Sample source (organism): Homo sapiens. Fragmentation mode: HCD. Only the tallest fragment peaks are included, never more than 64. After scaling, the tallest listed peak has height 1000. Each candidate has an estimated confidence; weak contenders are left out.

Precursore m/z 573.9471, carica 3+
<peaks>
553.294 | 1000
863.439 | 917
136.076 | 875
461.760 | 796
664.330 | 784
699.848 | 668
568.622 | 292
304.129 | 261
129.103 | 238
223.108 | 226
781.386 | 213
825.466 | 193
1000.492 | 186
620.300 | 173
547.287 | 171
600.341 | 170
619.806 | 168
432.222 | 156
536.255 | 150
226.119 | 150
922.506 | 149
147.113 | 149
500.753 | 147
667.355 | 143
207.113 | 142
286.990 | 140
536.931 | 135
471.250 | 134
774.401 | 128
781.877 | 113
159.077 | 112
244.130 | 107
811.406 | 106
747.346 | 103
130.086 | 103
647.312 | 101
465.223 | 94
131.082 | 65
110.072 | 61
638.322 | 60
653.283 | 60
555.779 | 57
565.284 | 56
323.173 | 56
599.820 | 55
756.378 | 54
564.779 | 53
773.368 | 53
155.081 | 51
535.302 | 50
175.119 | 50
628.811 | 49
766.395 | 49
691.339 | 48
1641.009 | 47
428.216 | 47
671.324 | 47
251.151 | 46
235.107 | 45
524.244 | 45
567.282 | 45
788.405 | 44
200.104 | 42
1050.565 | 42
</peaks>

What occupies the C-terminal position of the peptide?
R, arginine.

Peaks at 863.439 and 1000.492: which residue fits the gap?
Delta = 137.053; match: histidine (H) (residue mass 137.059).

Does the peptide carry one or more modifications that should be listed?
None to report.

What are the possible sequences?
#1 ASYAAQQHPQAAASYR | 0.99

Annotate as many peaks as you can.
{"immonium H": 110.07, "a2": 131.08, "immonium Y": 136.08, "b2": 159.08, "y1": 175.12, "int(AQ)": 200.10, "int(YA-CO)": 207.11, "int(PQ)": 226.12, "int(YA)": 235.11, "b3-H2O": 304.13, "y8²⁺": 432.22, "int(AQQH)": 465.22, "y9²⁺": 500.75, "y10-H2O²⁺": 555.78, "y10²⁺": 564.78, "y10²⁺ 13C": 565.28, "y5": 567.28, "y11-H2O²⁺": 619.81, "y11-NH3²⁺": 620.30, "y11²⁺": 628.81, "y6": 638.32, "y12²⁺": 664.33, "y13-NH3²⁺": 691.34, "y13²⁺": 699.85, "y7": 766.40, "b15²⁺": 773.37, "y14²⁺": 781.39, "y8": 863.44, "y9": 1000.49}

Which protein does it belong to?
RNA-binding protein 14 (RBM14, Q96PK6), residues 526 to 541.

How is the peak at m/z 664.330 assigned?
That's y12²⁺ at m/z 664.330, in other words the last 12 residues (AQQHPQAAASYR), charge 2+.

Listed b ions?
b2 and b15.